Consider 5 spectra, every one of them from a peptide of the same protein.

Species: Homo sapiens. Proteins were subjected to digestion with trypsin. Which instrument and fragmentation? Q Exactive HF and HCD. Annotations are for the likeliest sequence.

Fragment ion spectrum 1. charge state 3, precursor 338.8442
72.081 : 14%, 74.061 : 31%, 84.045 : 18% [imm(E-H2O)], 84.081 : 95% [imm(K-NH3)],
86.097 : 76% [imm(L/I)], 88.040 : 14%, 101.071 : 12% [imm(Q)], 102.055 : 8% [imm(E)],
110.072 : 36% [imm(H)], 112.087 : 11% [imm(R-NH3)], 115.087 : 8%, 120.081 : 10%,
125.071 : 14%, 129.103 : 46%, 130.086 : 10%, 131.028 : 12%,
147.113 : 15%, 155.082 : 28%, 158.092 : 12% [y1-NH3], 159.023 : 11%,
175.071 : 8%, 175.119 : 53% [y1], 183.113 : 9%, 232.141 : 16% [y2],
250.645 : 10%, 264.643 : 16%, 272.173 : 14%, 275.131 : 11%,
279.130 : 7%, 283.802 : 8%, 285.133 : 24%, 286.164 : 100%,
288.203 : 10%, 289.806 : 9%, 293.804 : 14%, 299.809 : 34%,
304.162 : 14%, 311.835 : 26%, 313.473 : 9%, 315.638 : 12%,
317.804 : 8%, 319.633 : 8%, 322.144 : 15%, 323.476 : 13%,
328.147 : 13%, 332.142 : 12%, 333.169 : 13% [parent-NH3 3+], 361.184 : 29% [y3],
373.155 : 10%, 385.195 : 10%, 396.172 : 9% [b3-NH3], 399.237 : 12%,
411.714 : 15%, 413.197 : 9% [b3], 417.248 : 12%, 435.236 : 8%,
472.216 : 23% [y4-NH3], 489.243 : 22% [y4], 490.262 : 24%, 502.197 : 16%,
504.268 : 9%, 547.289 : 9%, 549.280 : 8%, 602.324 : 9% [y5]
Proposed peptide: KM(+15.99)HLQEGR - 0.99

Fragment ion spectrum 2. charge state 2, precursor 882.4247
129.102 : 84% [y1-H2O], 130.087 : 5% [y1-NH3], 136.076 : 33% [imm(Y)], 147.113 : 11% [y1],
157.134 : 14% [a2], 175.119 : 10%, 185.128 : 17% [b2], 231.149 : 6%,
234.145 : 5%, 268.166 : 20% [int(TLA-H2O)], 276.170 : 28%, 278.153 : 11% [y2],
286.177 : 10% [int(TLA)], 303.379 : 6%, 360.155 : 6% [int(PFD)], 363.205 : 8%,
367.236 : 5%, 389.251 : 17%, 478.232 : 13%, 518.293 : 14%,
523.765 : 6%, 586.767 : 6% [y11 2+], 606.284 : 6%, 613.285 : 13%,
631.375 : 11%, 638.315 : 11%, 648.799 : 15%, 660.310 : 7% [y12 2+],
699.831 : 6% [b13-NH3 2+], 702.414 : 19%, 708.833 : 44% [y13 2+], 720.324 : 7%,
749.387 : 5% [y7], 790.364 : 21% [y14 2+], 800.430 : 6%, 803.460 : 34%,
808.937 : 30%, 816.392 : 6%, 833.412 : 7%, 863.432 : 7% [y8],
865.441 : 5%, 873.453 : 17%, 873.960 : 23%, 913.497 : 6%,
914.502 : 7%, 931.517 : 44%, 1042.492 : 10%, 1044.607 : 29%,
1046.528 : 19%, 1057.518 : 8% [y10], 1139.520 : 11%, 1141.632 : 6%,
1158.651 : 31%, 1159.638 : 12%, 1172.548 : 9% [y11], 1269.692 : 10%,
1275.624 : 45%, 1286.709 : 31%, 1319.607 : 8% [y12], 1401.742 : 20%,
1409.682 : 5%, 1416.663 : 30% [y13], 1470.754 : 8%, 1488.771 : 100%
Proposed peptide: AIYPFDGHNEGTLAMK - 0.99

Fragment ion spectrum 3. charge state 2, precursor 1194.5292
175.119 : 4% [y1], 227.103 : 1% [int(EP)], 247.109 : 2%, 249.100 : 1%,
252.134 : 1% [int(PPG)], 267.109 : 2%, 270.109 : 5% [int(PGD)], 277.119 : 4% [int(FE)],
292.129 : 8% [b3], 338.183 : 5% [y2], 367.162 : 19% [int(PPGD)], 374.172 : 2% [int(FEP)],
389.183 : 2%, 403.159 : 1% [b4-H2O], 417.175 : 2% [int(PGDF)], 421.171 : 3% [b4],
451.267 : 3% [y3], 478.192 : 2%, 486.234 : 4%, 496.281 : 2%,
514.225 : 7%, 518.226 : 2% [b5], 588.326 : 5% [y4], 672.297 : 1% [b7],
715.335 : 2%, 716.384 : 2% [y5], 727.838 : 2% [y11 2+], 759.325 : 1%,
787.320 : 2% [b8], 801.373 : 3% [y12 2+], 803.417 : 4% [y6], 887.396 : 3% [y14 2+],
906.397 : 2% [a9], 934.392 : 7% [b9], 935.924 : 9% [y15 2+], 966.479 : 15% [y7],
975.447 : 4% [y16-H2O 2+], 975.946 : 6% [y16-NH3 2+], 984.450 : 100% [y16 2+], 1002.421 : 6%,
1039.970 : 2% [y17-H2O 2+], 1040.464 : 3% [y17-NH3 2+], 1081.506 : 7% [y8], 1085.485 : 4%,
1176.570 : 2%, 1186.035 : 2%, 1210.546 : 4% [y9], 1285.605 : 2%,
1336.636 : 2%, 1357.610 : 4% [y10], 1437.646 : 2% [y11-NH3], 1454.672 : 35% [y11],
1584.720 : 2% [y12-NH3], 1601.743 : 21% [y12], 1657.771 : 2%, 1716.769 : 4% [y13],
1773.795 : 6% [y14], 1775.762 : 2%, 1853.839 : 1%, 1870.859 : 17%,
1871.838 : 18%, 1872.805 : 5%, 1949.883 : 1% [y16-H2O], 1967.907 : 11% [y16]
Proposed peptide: SGFEPPGDFPFEDYSQHIYR - 0.99

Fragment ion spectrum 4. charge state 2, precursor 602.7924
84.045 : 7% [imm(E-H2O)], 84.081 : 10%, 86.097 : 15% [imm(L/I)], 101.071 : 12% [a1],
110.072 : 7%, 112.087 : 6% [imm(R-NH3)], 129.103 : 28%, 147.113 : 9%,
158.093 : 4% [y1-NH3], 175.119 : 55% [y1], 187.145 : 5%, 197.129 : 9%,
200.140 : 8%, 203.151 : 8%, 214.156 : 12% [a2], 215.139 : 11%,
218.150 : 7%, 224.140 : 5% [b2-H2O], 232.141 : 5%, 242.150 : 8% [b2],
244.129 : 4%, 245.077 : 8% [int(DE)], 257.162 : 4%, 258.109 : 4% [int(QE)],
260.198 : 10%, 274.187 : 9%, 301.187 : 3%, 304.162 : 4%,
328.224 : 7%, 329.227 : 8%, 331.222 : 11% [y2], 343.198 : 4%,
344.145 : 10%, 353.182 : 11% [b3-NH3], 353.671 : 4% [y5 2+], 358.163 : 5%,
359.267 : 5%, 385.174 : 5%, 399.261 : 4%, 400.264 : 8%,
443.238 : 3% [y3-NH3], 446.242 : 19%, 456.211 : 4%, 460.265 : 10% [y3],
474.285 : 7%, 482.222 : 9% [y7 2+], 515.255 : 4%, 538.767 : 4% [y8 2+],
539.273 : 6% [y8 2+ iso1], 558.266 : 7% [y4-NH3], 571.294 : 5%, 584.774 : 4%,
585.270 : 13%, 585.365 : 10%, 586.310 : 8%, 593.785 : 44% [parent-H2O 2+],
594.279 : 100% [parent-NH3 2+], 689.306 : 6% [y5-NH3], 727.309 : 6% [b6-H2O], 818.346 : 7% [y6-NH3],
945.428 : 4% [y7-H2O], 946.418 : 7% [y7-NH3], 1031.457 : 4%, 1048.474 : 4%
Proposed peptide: QLQEMDERR - 0.99

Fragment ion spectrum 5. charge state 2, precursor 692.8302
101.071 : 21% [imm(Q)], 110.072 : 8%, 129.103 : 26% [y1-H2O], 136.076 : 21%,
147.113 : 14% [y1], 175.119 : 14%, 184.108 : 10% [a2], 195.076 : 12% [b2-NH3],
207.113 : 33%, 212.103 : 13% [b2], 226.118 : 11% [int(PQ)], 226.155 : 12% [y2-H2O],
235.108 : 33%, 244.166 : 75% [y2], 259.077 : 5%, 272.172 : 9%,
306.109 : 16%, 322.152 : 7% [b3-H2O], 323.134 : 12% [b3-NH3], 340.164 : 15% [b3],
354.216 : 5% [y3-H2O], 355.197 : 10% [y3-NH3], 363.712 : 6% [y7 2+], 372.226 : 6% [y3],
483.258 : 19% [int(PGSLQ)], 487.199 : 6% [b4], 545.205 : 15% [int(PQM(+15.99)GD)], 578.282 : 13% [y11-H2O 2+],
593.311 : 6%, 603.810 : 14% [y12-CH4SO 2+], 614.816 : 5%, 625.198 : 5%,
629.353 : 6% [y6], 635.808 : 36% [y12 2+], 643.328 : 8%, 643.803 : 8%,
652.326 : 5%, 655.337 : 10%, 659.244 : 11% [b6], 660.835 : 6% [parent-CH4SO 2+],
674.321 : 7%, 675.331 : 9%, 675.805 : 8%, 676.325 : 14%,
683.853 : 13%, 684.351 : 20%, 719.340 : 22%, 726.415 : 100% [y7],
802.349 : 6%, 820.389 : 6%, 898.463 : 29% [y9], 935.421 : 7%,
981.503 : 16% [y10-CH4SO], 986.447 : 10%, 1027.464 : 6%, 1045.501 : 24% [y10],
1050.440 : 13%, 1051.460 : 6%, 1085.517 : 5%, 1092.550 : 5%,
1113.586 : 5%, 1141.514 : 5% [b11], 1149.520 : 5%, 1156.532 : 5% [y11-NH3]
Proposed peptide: NPQM(+15.99)GDPGSLQPK - 0.99

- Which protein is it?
  Formin-binding protein 1-like (FNBP1L, Q5T0N5).

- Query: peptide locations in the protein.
  KMHLQEGR (113-120), QLQEMDERR (214-222), SGFEPPGDFPFEDYSQHIYR (273-292), NPQMGDPGSLQPK (438-450), AIYPFDGHNEGTLAMK (545-560).

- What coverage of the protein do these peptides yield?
  The peptides include 66 of the 605 residues of the protein (11%).